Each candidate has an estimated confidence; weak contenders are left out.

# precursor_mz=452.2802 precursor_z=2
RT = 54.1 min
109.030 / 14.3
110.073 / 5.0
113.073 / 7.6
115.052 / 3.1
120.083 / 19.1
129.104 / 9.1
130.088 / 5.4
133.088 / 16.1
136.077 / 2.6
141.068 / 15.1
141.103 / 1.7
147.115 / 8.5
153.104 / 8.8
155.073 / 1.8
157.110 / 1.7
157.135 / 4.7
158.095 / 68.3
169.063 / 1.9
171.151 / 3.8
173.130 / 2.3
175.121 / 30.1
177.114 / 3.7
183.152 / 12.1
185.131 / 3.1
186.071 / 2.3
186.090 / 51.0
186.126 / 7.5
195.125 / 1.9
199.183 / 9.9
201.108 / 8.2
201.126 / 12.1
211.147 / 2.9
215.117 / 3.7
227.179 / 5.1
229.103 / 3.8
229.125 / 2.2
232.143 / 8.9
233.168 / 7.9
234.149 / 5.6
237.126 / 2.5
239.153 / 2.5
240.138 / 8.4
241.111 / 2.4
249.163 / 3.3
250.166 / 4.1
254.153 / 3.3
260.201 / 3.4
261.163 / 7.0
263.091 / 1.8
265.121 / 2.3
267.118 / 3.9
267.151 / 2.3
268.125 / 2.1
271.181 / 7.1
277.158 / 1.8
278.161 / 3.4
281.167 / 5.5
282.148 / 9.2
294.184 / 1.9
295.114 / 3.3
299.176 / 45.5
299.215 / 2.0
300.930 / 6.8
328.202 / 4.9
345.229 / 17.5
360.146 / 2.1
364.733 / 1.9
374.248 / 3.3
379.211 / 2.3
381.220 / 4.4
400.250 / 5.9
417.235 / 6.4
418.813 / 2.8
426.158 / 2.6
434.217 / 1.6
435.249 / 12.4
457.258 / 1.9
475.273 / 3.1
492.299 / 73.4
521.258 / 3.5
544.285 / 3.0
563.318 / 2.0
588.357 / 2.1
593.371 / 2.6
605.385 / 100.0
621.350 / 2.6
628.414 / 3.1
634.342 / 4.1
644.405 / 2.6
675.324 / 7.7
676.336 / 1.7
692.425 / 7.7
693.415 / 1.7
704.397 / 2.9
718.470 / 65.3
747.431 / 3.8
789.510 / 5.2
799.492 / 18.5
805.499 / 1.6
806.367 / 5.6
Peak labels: y1 = 175.121; y2 = 232.143; y3 = 345.229; y4 = 492.299; y5 = 605.385; y6 = 718.470; y7 = 789.510; b2 = 186.090; b3 = 299.176; y1-H2O = 157.110; y2-NH3 = 215.117; y3-NH3 = 328.202; y4-NH3 = 475.273; y5-NH3 = 588.357; b2-NH3 = 169.063; b3-H2O = 281.167; b3-NH3 = 282.148; a2 = 158.095; a3 = 271.181; int. AL-CO = 157.135; int. AL = 185.131; int. LL-CO = 199.183; int. LL = 227.179; int. LF-CO = 233.168; int. LF = 261.163; int. LLF = 374.248; immonium F = 120.083
Match: NALLFLGR 99%
Error: +13.3 ppm
Protein: Cyclic nucleotide-binding domain-containing protein (CKN69_05580, A0A7Z8G4M3)
Protein positions: 157-164
Precursor neutral mass: 902.546 Da
Stretches of unproven order: none

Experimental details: Experimental condition: material: bacterial cells; medium: meat simulation medium; time: exponential growth phase. Proteins were cut into peptides with trypsin. Acquisition: HCD on Q Exactive HF-X.